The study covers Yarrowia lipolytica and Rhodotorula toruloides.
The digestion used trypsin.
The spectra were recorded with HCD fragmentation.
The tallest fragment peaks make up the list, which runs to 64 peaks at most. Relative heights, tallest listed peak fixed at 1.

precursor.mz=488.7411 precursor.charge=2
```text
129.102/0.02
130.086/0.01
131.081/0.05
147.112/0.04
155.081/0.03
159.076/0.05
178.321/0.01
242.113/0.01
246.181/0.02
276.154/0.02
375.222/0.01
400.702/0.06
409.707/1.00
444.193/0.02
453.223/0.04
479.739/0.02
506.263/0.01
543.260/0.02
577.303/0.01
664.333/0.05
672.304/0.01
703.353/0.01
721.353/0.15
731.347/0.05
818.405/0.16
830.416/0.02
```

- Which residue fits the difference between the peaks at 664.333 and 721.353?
  For a gap of 57.020, the match is glycine (G), with residue mass 57.021.

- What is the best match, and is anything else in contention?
  ASPGSAMVEK
Certainty: near certain, 99%
Other possibilities: none

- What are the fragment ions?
  y1-H2O (129.102), y1-NH3 (130.086), a2 (131.081), y1 (147.112), PG internal (155.081), b2 (159.076), SPG internal (242.113), y2 (276.154), y3 (375.222), y8-H2O²⁺ (400.702), y8²⁺ (409.707), PGSAM internal (444.193), y9²⁺ (453.223), p-H2O²⁺ (479.739), y4 (506.263), PGSAMV internal (543.260), y5 (577.303), y6 (664.333), y7 (721.353), y8 (818.405)

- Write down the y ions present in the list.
  y1, y2, y3, y4, y5, y6, y7, y8 and y9.

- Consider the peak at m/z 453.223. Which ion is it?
  m/z 453.223: y9²⁺, the last 9 residues (SPGSAMVEK), charge 2+.

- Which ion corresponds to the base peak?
  Peak at m/z 409.707, assigned y8²⁺: the last 8 residues (PGSAMVEK), charge 2+.

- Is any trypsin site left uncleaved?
  No, none.